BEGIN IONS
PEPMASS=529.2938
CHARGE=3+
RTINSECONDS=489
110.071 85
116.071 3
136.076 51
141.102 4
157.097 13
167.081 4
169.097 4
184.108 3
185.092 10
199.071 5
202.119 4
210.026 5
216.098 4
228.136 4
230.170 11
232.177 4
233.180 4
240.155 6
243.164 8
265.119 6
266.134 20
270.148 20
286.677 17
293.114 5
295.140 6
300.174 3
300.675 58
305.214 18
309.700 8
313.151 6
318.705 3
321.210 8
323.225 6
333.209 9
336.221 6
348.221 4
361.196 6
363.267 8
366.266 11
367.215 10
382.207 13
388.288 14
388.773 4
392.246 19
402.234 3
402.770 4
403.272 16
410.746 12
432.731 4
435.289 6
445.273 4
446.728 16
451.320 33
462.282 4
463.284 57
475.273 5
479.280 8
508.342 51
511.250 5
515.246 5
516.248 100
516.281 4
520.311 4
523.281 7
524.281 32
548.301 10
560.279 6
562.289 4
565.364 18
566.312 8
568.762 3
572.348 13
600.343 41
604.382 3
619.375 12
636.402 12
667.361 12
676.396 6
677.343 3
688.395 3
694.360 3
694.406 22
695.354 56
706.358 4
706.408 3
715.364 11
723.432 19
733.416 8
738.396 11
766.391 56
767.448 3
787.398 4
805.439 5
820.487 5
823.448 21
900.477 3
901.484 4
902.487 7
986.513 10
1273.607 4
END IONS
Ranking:
1) [TMTpro]-SSSEAPSQGK[TMTpro]: 0.99
Molecular formula: C54[13C]14H114N14[15N]4O24; Theoretical neutral mass: 1584.8604 Da; Precursor mass error: -0.6 ppm; Explained intensity: 28%; Backbone bonds with an ion: 9 of 9; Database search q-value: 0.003; Cleavage: one end was not made by the enzyme; Stretches of unproven order: none
Annotation:
295.140 int(PSQ-H2O)
305.214 tag ion
313.151 int(PSQ)
318.705 y3++
392.246 b1
402.234 y5-NH3++
410.746 y5++
451.320 y1
479.280 b2
508.342 y2
548.301 b3-H2O
566.312 b3
619.375 y3-NH3
636.402 y3
667.361 a4
677.343 b4-H2O
695.354 b4
706.408 y4-NH3
723.432 y4
738.396 a5
766.391 b5
820.487 y5

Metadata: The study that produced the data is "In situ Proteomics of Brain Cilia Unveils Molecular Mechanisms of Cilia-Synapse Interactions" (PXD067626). Origin (species): Mus musculus. Conditions of this sample: extract: streptavidin-enriched biotinylated proteins; fraction: fraction 3. Digestion enzyme: trypsin. Which fragmentation method? HCD.